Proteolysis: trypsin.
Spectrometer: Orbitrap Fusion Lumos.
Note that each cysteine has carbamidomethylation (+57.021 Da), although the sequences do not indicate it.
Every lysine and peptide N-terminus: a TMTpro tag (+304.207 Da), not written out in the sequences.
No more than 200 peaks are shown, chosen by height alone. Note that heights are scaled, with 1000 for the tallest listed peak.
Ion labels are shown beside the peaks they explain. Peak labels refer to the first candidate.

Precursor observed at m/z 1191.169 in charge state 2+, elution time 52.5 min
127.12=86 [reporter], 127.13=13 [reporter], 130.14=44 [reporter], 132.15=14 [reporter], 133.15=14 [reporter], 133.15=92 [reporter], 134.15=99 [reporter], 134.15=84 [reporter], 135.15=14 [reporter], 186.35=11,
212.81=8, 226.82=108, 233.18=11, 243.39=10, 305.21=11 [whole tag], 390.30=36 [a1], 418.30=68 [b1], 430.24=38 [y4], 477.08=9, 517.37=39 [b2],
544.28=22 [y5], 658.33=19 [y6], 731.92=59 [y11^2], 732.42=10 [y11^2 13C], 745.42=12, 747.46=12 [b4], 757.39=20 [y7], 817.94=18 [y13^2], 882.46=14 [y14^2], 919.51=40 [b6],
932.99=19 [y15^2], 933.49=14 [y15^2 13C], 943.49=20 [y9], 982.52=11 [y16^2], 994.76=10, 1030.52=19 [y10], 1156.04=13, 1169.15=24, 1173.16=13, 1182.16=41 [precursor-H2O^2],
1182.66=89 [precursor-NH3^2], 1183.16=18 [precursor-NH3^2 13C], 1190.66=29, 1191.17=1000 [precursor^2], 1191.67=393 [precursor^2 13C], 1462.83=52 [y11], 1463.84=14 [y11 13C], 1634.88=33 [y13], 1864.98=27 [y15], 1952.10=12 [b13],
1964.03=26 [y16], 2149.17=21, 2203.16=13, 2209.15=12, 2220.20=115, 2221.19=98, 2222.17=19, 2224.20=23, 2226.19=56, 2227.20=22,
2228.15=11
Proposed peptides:
#1 IVTEGDKSSVVNNPTGR [very high, 99%]
Modified residues: only the fixed ones | Molecular formula: C89[13C]14H175N25[15N]4O34 | Backbone bonds with an ion: 11 of 16 | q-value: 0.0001 | Measured neutral mass: 2380.323 Da